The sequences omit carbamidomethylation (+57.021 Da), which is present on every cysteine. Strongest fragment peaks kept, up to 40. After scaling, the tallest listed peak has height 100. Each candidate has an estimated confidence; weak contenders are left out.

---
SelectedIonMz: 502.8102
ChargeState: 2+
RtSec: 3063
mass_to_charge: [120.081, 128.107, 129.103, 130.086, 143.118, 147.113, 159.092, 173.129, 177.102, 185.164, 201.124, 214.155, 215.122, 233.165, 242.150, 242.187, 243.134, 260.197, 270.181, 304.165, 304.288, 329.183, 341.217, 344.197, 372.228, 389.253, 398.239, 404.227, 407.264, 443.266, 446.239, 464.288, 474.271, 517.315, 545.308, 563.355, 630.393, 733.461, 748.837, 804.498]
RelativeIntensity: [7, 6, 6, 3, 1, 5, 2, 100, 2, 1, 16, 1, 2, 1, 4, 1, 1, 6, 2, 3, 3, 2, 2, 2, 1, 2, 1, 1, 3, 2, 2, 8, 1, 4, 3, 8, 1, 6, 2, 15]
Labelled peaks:
y_1 +K	147.113
y_2 +L	260.197
y_3 +F	407.264
y_4 +G	464.288
y_5 +V	563.355
y_7 +GI	733.461
y_8 +A	804.498
b_2 +SI	201.124
b_4 +AG	329.183
y_1-H2O	129.103
y_1-NH3	130.086
y_2-H2O	242.187
y_3-H2O	389.253
a_2	173.129
int. IAG	242.150
int. GIV	270.181
int. VGF	304.165
int. AGIV	341.217
imm F	120.081
Candidate sequences: {"SIAGIVGFLK": 0.99}
Mods: none
Molecular formula: C48H81N11O12
Precursor mass error: -0.8 ppm
Explained intensity: 82%
Measured neutral mass: 1003.606 Da
Order taken from the database: S1-I2

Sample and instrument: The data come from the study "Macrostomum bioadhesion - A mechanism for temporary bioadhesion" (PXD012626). The sample derives from Macrostomum lignano. Sample conditions: strain: DV1. The proteins underwent trypsin digestion. Instrument used: Q Exactive. Fragmentation used: HCD.